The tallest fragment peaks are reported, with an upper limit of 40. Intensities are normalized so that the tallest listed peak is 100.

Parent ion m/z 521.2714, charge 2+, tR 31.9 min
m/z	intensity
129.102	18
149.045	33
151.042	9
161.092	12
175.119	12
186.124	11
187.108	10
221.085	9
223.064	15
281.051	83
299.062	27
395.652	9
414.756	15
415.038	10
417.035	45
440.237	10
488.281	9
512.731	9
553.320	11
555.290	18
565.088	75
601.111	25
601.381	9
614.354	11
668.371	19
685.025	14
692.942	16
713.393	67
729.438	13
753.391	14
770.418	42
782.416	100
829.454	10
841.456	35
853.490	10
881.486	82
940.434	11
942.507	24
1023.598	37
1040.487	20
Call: EAAGPQEALR
Certainty: 0.99
Molecular formula: C43H72N14O16
Calculated mass: 1040.5251 Da
Mass error: +3.0 ppm
Bonds covered: 5 of 9
Source protein: Zinc finger and SCAN domain-containing protein 25 (ZSCAN25, Q6NSZ9)
Position in protein: 52-61
Residues whose order the peaks leave open: E1-A2, P5-Q6, E7-L9
Assignments: y1 at 175.119 | y4 at 488.281 | y6 at 713.393 | y7-17 at 753.391 | y7 at 770.418 | y8 at 841.456

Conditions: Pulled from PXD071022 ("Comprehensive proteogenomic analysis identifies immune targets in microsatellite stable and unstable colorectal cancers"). Source organism: Homo sapiens. Recorded for this sample: material: primary tumor tissue (colon); clinical group: colorectal adenocarcinoma; extract: HLA class I peptides (W6/32 immunoprecipitation). The peptides were analyzed without enzymatic digestion. The mass spectrometer used for acquisition was Orbitrap Ascend.